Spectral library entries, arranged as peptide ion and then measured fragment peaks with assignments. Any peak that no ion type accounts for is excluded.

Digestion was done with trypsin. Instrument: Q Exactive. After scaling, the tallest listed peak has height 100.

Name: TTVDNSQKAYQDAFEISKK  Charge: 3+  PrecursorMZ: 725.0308
173.128|100 internal TV-CO
175.108|68 a2
183.112|11 internal TV-H2O
185.092|90 b2-H2O
201.124|71 internal TV
203.102|47 b2
216.098|20 internal SQ
219.112|10 internal AF
230.077|23 internal DN
244.091|14 internal QD
275.207|19 y2
277.119|25 internal FE
284.160|14 b3-H2O
292.130|15 internal YQ
330.168|12 internal EIS
334.138|15 internal DAF
362.240|48 y3
363.201|17 internal KAY
475.324|23 y4
604.363|17 y5
729.311|21 b7-NH3
751.422|18 y6
937.489|29 y8
945.469|21 b9
1005.478|46 b18-NH3++
1228.619|37 y10
1299.646|48 y11
Probability: 99%

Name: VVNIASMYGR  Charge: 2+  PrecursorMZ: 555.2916
171.149|52 a2
175.119|27 y1
200.140|20 internal NI-CO
214.117|8 internal VN
219.080|5 internal SM
228.134|4 internal NI
232.139|5 y2
267.116|44 internal MY-CO
295.111|7 internal MY
299.171|7 internal NIA
313.186|27 b3
378.178|8 y3-NH3
613.277|31 y5
684.312|100 y6
797.398|7 y7
911.441|95 y8
Probability: 99%